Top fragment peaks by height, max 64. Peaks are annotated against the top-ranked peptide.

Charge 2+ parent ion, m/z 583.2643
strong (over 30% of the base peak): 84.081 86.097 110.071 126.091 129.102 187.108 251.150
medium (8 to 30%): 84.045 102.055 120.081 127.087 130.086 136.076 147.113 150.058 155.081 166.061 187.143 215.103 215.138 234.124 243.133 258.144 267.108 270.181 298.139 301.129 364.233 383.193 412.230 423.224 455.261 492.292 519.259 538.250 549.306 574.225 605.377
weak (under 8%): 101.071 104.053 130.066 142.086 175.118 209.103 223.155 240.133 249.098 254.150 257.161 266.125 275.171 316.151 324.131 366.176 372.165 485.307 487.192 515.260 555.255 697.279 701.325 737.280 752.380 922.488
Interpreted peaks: 86.097: imm L/I, 104.053: imm M, 110.071: imm H, 136.076: imm Y, 150.058: y1, 187.108: a2, 215.103: b2, 298.139: b3-H2O, 316.151: b3, 324.131: internal HAD, 372.165: internal YHA, 487.192: internal YHAD, 515.260: internal TIYH, 574.225: y5
Plausible peptides:
1. DVTIYHADTM (prob. 55%)
Measured neutral mass: 1164.514 Da

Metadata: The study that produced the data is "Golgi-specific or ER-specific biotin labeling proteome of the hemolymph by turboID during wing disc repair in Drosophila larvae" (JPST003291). Sample origin: Drosophila melanogaster. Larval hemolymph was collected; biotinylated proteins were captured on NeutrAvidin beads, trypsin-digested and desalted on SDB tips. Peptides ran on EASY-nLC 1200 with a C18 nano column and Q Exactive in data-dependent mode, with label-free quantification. The enzyme used for digestion was trypsin. Measured on Q Exactive (HCD).